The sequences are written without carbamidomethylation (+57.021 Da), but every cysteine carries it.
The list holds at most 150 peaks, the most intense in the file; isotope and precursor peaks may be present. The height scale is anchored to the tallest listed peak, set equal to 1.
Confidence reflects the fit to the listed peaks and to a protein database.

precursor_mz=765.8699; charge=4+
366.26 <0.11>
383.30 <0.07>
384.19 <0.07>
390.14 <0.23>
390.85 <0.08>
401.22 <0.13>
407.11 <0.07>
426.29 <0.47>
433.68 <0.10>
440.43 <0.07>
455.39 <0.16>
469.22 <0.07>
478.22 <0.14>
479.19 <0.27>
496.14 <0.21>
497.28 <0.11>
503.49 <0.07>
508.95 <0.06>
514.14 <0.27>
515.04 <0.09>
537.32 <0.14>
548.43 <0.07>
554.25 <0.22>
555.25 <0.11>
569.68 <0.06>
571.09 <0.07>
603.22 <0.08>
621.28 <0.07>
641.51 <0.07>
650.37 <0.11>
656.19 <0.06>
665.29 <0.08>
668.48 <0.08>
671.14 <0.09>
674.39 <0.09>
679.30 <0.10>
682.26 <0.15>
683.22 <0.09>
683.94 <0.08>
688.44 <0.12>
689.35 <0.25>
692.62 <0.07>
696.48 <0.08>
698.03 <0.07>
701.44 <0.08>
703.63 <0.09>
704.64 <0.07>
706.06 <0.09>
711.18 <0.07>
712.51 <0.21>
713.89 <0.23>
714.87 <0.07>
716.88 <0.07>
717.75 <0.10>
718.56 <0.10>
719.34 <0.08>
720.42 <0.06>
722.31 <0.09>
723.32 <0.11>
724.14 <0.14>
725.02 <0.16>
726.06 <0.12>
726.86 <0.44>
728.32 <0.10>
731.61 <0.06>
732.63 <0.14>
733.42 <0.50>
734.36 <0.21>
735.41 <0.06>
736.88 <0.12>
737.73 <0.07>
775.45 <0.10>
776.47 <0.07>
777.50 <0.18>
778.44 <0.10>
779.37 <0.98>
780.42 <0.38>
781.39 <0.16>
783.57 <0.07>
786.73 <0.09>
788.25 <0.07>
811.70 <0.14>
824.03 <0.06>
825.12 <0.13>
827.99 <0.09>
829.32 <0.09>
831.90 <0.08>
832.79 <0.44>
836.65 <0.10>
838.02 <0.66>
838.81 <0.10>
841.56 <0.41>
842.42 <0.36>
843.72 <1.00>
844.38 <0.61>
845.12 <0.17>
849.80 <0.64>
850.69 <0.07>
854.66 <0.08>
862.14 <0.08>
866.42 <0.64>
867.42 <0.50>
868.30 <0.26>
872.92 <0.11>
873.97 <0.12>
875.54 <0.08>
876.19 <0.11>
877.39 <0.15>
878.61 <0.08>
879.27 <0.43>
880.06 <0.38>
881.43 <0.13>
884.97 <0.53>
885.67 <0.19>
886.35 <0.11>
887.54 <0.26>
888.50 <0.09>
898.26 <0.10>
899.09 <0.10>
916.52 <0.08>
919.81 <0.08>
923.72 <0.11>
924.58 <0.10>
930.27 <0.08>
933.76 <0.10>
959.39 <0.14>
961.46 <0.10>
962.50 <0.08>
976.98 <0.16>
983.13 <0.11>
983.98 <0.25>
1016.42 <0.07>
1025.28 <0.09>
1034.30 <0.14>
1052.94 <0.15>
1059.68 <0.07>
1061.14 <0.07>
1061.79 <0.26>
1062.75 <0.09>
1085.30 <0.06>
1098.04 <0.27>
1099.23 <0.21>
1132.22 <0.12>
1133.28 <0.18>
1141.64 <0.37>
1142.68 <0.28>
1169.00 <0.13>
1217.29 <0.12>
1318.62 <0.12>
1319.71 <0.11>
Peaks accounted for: y4+ (426.29), y5+ (554.25), y6+ (682.26), y7+ (779.37), y8+ (866.42), y10++ (548.43), y23+++ (849.80), b5+ (401.22), b6+ (514.14), b20++ (1034.30), b21++ (1098.04), b22++ (1141.64), b25+++ (879.27), y6-NH3+ (665.29), b6+ M+1 (515.04), y7+ M+1 (780.42)
Sequence: GSQGAIPPPDK(+8)AQHNDSEQTQSPQQPGSR(+10)
How sure: 90%
Could also be: -
Modifications: a heavy SILAC label on K11 and a heavy SILAC label on R29 | Elemental formula: C112[13C]12H196N36[15N]6O48 | Intensity explained: 21% | Protein: Gremlin-1 (GREM1, O60565) | Protein positions: 28-56 | Measured neutral mass: 3059.450 Da | Stretches of unproven order: G1-A5, P7-Q19, P26-R29

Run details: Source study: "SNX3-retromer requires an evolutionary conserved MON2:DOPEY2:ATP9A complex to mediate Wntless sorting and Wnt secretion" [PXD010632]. In terms of species, the sample is from Homo sapiens. The study identifies interaction partners of the retromer-associated sorting nexin SNX3 in human cells to understand how SNX3-retromer sorts the Wnt chaperone Wntless. GFP, GFP-SNX3 and GFP-SNX12 expressing RPE-1 cells were SILAC-labelled, immunoisolated with GFP traps, pooled and analysed together in one multiplexed LC-MS/MS dataset. Recorded for this sample: strain: RPE-1; material: cell lysate; extract: GFP nanotrap immunoprecipitation; silac channels: GFP (light), GFP-SNX3 (medium), GFP-SNX12 (heavy). Proteins were cut into peptides with trypsin. Instrument: LTQ Orbitrap Velos; fragmentation: CID. Fragment tolerance: 0.5 m/z.